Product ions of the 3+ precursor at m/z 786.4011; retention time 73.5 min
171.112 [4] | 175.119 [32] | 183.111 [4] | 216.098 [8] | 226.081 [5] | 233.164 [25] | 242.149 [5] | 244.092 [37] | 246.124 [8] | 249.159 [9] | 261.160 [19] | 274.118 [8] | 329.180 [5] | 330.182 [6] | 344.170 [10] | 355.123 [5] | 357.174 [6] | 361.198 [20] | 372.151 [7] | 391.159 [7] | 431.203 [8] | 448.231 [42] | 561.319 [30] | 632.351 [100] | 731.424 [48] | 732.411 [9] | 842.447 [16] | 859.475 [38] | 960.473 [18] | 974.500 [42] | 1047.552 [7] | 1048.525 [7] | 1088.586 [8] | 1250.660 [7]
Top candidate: FISQLQNEFYLDQVALSWR
Posterior probability: 0.99
PTMs: none | Calculated monoisotopic mass: 2356.1852 Da | Matched intensity: 92% | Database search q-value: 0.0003 | Protein match: Collagen alpha-2(VI) chain (COL6A2, P12110) | Species: Homo sapiens | Measured neutral mass: 2356.181 Da | Termini: one end was not made by the enzyme | Order not shown by the fragments: F1-I2, S3-E8, Y10-L11
Peaks accounted for:
171.112 [4] <int. VA> | 175.119 [32] <y1> | 183.111 [4] <?> | 216.098 [8] <int. SQ> | 226.081 [5] <int. NE-H2O> | 233.164 [25] <a2> | 242.149 [5] <int. QL> | 244.092 [37] <int. NE> | 246.124 [8] <int. SW-CO> | 249.159 [9] <?> | 261.160 [19] <b2> | 274.118 [8] <int. SW> | 329.180 [5] <int. ISQ> | 330.182 [6] <b3-H2O> | 344.170 [10] <y2-NH3> | 355.123 [5] <?> | 357.174 [6] <int. LDQ> | 361.198 [20] <y2> | 372.151 [7] <int. QNE> | 391.159 [7] <int. NEF> | 431.203 [8] <y3-NH3> | 448.231 [42] <y3> | 561.319 [30] <y4> | 632.351 [100] <y5> | 731.424 [48] <y6> | 732.411 [9] <?> | 842.447 [16] <y7-NH3> | 859.475 [38] <y7> | 960.473 [18] <b8> | 974.500 [42] <y8> | 1047.552 [7] <?> | 1048.525 [7] <?> | 1088.586 [8] <?> | 1250.660 [7] <y10>

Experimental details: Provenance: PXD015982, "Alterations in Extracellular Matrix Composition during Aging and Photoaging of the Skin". The analysed material came from Homo sapiens. Experimental condition: material: skin, hip. For digestion, trypsin was used. Source instrument: LTQ Orbitrap Velos.